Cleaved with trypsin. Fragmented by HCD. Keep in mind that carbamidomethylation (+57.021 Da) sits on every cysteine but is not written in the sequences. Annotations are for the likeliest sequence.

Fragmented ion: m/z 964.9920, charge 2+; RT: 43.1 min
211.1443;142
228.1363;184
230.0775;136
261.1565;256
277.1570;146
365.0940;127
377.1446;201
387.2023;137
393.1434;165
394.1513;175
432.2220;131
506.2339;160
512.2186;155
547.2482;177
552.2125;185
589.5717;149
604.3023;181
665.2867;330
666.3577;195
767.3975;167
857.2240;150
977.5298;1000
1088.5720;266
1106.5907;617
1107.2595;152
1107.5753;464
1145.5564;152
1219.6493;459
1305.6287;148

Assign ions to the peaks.
261.1565 = y2 +NK | 666.3577 = y5 +EYL | 767.3975 = y6 +T | 977.5298 = y8 +PL | 1106.5907 = y9 +E | 1219.6493 = y10 +I | 432.2220 = b4 | 547.2482 = b5 +D | 1088.5720 = y9-H2O | 1145.5564 = b10-NH3 | 211.1443 = int PL | 228.1363 = int LN | 230.0775 = int ND | 277.1570 = int YI | 377.1446 = int FND | 393.1434 = int NDY | 604.3023 = int PLTEY

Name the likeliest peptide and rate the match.
1. LGFNDYIEPLTEYLNK (confident, 99%)

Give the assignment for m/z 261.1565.
At m/z 261.1565 the ion is y2, which denotes the last 2 residues (NK), charge 1+.

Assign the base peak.
m/z 977.5298 is y8: the last 8 residues (PLTEYLNK), charge 1+.

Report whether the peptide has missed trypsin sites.
Zero missed sites.